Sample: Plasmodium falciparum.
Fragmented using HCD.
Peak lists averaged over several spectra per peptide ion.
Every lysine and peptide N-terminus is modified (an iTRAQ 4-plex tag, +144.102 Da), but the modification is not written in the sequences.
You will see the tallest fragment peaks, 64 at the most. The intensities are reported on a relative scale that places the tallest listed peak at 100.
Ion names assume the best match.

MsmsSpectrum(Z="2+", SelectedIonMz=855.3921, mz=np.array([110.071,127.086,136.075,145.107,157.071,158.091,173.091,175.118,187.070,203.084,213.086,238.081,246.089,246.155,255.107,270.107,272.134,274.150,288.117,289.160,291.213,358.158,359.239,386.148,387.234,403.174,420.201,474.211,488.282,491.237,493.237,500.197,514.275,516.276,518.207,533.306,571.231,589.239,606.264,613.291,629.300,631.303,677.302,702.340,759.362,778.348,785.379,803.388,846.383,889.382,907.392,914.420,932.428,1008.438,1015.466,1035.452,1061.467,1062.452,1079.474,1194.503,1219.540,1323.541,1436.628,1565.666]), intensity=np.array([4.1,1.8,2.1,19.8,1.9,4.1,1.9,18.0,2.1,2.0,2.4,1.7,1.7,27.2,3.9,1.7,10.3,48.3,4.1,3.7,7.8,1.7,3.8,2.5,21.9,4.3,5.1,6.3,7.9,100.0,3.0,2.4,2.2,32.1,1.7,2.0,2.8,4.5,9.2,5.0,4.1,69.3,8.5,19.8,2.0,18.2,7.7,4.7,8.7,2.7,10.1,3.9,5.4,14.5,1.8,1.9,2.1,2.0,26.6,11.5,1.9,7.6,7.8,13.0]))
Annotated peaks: 175.118 -> y1+ +R | 289.160 -> y2+ +N | 420.201 -> y3+ +M | 491.237 -> y4+ +A | 606.264 -> y5+ +D | 677.302 -> y6+ +A | 778.348 -> y7+ +T | 907.392 -> y8+ +E | 1008.438 -> y9+ +T | 1079.474 -> y10+ +A | 1194.503 -> y11+ +D | 1323.541 -> y12+ +E | 1436.628 -> y13+ +L | 274.150 -> b1+ +E | 387.234 -> b2+ +L | 516.276 -> b3+ +E | 631.303 -> b4+ +D | 702.340 -> b5+ +A | 803.388 -> b6+ +T | 932.428 -> b7+ +E | 1219.540 -> b10+ +TAD | 158.091 -> y1-NH3+ | 272.134 -> y2-NH3+ | 403.174 -> y3-NH3+ | 474.211 -> y4-NH3+ | 589.239 -> y5-NH3+ | 889.382 -> y8-H2O+ | 1061.467 -> y10-H2O+ | 1062.452 -> y10-NH3+ | 613.291 -> b4-H2O+ | 785.379 -> b6-H2O+ | 914.420 -> b7-H2O+ | 1015.466 -> b8-H2O+ | 246.155 -> a1+ | 359.239 -> a2+ | 488.282 -> a3+ | 846.383 -> p-H2O++ | 173.091 -> AT internal | 187.070 -> DA internal | 203.084 -> AM internal | 246.089 -> MN internal | 270.107 -> DAT-H2O internal | 288.117 -> DAT internal | 358.158 -> LED internal | 145.107 -> tag ion
Suggested sequence: ELEDATETADAMNR
Chance of being right: 99%
Matched intensity: 90% | Cleavages seen: 13 of 13